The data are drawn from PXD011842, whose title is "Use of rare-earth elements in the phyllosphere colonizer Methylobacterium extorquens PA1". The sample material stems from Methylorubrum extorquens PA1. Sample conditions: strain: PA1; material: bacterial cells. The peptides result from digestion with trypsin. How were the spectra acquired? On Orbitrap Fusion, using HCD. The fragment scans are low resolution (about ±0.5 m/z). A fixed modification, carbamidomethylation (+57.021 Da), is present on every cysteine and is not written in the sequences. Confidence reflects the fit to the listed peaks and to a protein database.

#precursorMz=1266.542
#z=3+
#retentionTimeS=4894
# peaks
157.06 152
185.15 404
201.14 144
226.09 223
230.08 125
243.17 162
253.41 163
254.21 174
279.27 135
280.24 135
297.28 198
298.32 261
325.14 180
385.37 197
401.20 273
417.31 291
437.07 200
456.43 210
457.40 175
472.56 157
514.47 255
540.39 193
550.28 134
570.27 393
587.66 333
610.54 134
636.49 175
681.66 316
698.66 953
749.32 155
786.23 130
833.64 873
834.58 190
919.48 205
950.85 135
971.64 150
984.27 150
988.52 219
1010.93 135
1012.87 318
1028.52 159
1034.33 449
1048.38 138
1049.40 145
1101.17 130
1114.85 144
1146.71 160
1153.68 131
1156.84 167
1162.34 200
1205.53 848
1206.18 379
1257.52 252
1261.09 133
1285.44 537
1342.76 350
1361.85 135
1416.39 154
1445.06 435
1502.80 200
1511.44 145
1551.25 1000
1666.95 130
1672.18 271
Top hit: ALLSANQPDGFDCPGCAWGDPAHGSSFEFCENGVK
Estimated confidence: 99%
PTMs: only the fixed ones; Calculated monoisotopic mass: 3796.5981 Da; Matched intensity: 42%; Cleavages seen: 17 of 34; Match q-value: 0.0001; Order taken from the database: A1-L2, P8-D9, C13-P14, G15-C16, G19-D20, P21-A22, H23-E31, N32-K35
Annotation:
157.06 → a(2)
185.15 → b(2)
280.24 → b(3)-H2O
298.32 → b(3)
385.37 → b(4)
417.31 → y(4)
456.43 → b(5)
570.27 → b(6)
698.66 → b(7)
749.32 → y(13) 2+
833.64 → y(15) 2+
919.48 → y(17) 2+
1012.87 → y(18) 2+
1034.33 → y(28) 3+
1048.38 → y(19) 2+
1156.84 → y(21) 2+
1285.44 → y(23) 2+
1342.76 → y(24) 2+
1416.39 → y(25) 2+
1445.06 → y(26) 2+